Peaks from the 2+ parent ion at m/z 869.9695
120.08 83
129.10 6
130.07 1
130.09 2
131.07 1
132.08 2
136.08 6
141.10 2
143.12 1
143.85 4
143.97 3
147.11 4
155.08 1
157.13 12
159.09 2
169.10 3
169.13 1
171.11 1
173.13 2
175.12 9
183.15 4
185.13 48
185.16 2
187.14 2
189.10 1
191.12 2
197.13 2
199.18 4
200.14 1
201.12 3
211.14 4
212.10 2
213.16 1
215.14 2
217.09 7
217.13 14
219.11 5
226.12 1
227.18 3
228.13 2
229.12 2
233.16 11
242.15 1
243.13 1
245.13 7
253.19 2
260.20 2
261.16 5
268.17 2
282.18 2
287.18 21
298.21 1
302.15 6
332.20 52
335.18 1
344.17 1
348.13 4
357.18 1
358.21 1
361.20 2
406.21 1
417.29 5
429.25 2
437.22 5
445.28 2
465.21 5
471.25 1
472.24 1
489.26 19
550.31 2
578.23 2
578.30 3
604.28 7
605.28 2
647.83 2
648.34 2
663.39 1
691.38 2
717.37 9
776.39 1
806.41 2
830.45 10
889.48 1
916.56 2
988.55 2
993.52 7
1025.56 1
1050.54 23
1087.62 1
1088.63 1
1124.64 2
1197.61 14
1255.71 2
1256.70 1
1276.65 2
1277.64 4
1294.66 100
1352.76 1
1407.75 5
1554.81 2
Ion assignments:
y1 175.12
y2 361.20
y3 489.26
y4 604.28
y5 717.37
y6 830.45
y7 993.52
y8 1050.54
y9 1197.61
y10 1294.66
y10(2+) 647.83
y11 1407.75
y12 1554.81
b2 185.13
b3 332.20
b4 445.28
y3-NH3 472.24
y10-H2O 1276.65
y10-NH3 1277.64
a2 157.13
a4 417.29
int. LP-CO 183.15
int. AF-CO 191.12
int. LI-CO 199.18
int. ID-CO 201.12
int. LP 211.14
int. PF-CO 217.13
int. AF 219.11
int. LI 227.18
int. ID 229.12
int. FL-CO 233.16
int. PF 245.13
int. FL 261.16
int. PFG 302.15
int. IDQ 357.18
int. FLP 358.21
int. AFLP 429.25
int. PFGY 465.21
int. PFGYL 578.30
int. PFGYLI 691.38
imm. F 120.08
imm. Y 136.08
imm. W 159.09
y10(2+)+i 648.34
Rank 1: IAFLPFGYLIDQWR
Confidence in the match: 99%
Runners-up: none
Intensity explained: 80% | Bonds covered: 12 of 13 | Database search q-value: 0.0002 | Precursor neutral mass: 1737.924 Da

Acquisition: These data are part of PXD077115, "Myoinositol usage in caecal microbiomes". Organism of origin: Gallus gallus. The sample: material: enrichment culture cell pellet from caecal digesta; treatment: 13C-labelled myo-inositol, 1 mM; dose: 1 mM; time: 8 hour incubation; medium: anaerobic minimal medium, 39 °C. For digestion, trypsin was used. Acquisition: HCD on Q Exactive HF.